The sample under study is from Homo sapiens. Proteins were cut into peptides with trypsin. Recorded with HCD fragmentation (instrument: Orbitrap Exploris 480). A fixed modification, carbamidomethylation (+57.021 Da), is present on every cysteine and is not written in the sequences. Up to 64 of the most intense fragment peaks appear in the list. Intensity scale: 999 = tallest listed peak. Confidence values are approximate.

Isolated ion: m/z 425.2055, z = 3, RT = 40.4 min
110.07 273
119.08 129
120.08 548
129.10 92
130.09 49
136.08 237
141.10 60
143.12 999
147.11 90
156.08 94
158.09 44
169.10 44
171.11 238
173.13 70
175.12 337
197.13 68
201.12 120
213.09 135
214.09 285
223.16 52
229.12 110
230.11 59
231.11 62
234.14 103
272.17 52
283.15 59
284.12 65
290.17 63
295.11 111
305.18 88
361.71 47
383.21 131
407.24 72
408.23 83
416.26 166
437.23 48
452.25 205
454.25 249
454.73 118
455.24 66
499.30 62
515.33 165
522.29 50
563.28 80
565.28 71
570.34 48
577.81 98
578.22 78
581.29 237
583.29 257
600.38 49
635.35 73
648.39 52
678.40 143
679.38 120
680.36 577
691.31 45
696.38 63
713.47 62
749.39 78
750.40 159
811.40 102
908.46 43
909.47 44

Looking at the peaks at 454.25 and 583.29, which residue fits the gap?
Between the peaks lies a gap of 129.04, matching glutamate (E), for which the residue mass is 129.04.

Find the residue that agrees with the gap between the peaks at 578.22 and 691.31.
The difference is 113.09, which corresponds to leucine or isoleucine (L/I), residue mass 113.08.

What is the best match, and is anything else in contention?
1. FM[+15.9949]APDIEAAHR	99%

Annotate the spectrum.
110.07 is H immonium, 120.08 is F immonium, 158.09 is y1-NH3, 175.12 is y1, 231.11 is b2-CH4SO, 283.15 is y5-H2O^2+, 284.12 is int(APD), 295.11 is b2, 383.21 is y3, 437.23 is y4-NH3, 454.25 is y4, 454.73 is y8^2+, 565.28 is y5-H2O, 578.22 is b5, 583.29 is y5, 691.31 is b6, 696.38 is y6, 811.40 is y7, 908.46 is y8, 909.47 is y8 13C

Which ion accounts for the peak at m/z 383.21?
m/z 383.21 = y3; the last 3 residues (AHR), charge 1+.

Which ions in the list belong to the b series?
b2, b5 and b6.